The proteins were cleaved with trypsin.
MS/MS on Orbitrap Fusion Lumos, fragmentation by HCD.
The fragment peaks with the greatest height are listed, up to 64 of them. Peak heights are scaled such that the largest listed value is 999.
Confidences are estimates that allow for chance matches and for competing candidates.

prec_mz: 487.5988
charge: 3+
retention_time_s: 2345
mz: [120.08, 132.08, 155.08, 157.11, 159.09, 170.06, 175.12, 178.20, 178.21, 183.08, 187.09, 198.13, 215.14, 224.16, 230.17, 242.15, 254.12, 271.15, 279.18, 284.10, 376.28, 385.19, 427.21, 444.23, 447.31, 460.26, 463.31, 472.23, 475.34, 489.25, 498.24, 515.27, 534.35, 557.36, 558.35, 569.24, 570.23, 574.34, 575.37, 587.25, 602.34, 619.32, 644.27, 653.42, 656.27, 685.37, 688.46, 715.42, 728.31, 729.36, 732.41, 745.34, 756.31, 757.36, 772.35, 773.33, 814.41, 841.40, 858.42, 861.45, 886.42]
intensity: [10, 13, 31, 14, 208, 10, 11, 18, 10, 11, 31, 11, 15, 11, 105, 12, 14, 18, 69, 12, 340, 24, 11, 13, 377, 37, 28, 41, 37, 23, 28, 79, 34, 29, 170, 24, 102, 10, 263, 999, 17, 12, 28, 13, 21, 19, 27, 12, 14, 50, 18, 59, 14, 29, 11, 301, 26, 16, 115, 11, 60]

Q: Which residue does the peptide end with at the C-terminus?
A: It is lysine (K).

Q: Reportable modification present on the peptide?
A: Yes, it carries a TMT 6/10/11-plex tag on K10.

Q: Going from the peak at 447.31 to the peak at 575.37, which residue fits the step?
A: With a residue mass of 128.06, glutamine (Q) matches the gap of 128.06.

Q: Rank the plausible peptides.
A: {"RNNSDWLQAK(tmt)": "confident"}

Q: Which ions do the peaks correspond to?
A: 159.09 is immonium W, 224.16 is y2++, 230.17 is cleaved tag, 242.15 is int. LQ, 254.12 is b2-NH3, 271.15 is b2, 376.28 is y1, 385.19 is b3, 444.23 is a4, 447.31 is y2, 472.23 is b4, 557.36 is y3-H2O, 558.35 is y3-NH3, 569.24 is b5-H2O, 570.23 is b5-NH3, 575.37 is y3, 587.25 is b5, 688.46 is y4, 745.34 is a6, 756.31 is b6-NH3, 773.33 is b6, 858.42 is a7, 886.42 is b7

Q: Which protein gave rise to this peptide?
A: NAD-capped RNA hydrolase NUDT12 (Nudt12, Q9DCN1), residues 133 to 142.

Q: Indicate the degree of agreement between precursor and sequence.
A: Error in ppm: +0.8 (calculated m/z 487.5984).